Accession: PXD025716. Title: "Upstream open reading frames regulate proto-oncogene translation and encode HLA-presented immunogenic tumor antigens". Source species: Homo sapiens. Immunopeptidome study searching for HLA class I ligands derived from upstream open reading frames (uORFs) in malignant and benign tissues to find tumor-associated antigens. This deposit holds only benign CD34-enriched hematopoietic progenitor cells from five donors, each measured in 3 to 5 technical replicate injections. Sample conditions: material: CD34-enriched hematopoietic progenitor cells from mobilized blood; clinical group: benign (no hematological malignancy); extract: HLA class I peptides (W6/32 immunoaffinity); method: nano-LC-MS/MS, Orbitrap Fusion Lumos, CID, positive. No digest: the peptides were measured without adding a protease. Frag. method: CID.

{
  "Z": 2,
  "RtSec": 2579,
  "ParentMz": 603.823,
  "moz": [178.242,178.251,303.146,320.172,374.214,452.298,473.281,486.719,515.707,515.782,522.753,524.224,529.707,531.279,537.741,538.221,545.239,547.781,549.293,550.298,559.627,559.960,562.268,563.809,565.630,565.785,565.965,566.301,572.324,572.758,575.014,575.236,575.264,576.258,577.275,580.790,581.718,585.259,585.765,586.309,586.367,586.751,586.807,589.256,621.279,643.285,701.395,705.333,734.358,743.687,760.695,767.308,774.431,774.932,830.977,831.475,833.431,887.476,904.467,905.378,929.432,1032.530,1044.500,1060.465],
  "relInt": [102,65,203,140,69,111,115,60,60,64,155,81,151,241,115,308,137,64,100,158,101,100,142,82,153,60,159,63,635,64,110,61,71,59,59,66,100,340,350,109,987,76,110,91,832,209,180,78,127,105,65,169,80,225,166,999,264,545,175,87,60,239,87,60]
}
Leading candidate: YRWDIVAQR
Reliability: 0.99
Elemental formula: C55H83N17O14
Bond coverage: 7 of 8
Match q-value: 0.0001
Protein's organism: Homo sapiens
Precursor neutral mass: 1205.631 Da
Fragment assignments: 303.146 = b2-NH3 | 320.172 = b2 | 374.214 = y3 | 473.281 = y4 | 586.367 = y5 | 621.279 = b4 | 701.395 = y6 | 734.358 = b5 | 833.431 = b6 | 887.476 = y7 | 904.467 = b7 | 1032.530 = b8